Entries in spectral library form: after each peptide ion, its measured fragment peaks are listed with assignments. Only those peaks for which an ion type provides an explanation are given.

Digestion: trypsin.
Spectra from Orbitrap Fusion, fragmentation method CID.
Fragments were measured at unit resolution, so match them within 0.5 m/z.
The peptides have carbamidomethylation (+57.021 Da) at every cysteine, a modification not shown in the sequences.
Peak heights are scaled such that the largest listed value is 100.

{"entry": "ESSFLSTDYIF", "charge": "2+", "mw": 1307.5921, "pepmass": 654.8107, "masses": [1143.51, 745.36, 1144.50, 564.31, 1030.46, 633.30, 746.34, 1031.44, 546.26, 1125.57, 565.24, 279.16, 557.32, 1012.43, 867.45, 858.45, 752.37, 634.32, 734.32, 1126.50, 433.15, 442.26, 868.43, 640.31, 547.24, 451.21, 859.40, 1013.47, 645.92, 727.32, 623.33, 536.30, 753.40], "heights": [100, 64, 59, 56, 47, 31, 22, 20, 19, 16, 15, 14, 11, 10, 10, 9, 8, 7, 6, 6, 6, 5, 5, 4, 4, 4, 4, 3, 3, 3, 3, 3, 3], "ann": ["b10+", "y6+", "b10+ M+1", "b5+", "b9+", "b6-H2O+", "y6+ M+1", "b9+ M+1", "b5-H2O+", "b10-H2O+", "b5+ M+1", "y2+", "y4+", "b9-H2O+", "b8+", "y7+", "b7+", "b6-H2O+ M+1", "b7-H2O+", "b10-H2O+ M+1", "b4-H2O+", "y3+", "b8+ M+1", "y5-H2O+", "b5-H2O+ M+1", "b4+", "y7+ M+1", "b9-H2O+ M+1", "precursor-H2O++", "y6-H2O+", "a6+", "a5+", "b7+ M+1"]}
Probability correct: 99%

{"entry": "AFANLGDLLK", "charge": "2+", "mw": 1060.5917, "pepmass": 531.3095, "masses": [843.49, 545.37, 517.32, 522.54, 844.53, 772.45, 219.18, 500.26, 191.16, 546.39, 658.42, 773.47, 495.97, 898.49, 290.15, 915.58, 404.22, 488.31, 501.27, 422.42, 557.26, 689.43, 518.33, 260.11, 916.53, 373.29, 659.48], "heights": [100, 75, 40, 39, 37, 36, 31, 29, 24, 22, 15, 15, 13, 11, 11, 10, 10, 8, 8, 8, 6, 6, 6, 5, 5, 5, 5], "ann": ["y8+", "y5+", "b5+", "precursor-H2O++", "y8+ M+1", "y7+", "b2+", "b5-NH3+", "a2+", "y5+ M+1", "y6+", "y7+ M+1", "y9++", "b9-NH3+", "b3+", "b9+", "b4+", "y4+", "b5-NH3+ M+1", "y8++", "b6-NH3+", "b7+", "b5+ M+1", "y2+", "b9+ M+1", "y3+", "y6+ M+1"]}
Probability correct: 99%

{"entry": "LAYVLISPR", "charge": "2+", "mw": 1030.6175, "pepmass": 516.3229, "masses": [359.18, 472.34, 507.11, 585.38, 560.41, 673.46, 447.28, 424.30, 847.55, 272.22, 674.48, 760.53, 348.13, 561.39, 448.34, 473.32, 185.15, 360.14], "heights": [100, 86, 67, 56, 55, 43, 39, 37, 31, 24, 23, 22, 22, 18, 16, 16, 14, 14], "ann": ["y3+", "y4+", "precursor-H2O++", "y5+", "b5+", "b6+", "b4+", "y7++", "y7+", "y2+", "b6+ M+1", "b7+", "b3+", "b5+ M+1", "b4+ M+1", "y4+ M+1", "b2+", "y3+ M+1"]}
Probability correct: 99%

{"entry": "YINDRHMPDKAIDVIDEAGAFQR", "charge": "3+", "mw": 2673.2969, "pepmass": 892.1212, "masses": [930.39, 1105.52, 834.97, 778.25, 949.13, 785.49, 578.32, 1006.47, 1220.55, 671.36, 767.06, 776.38, 902.36, 728.07, 636.27, 1333.64], "heights": [100, 78, 77, 71, 64, 57, 57, 52, 47, 43, 34, 32, 32, 31, 28, 25], "ann": ["b7+", "y10+", "b14++", "y7+", "b16++", "b13++", "y5+", "y9+", "y11+", "b11++", "y14++", "b13-H2O++", "a7+", "b12++", "b10++", "y12+"]}
Probability correct: 99%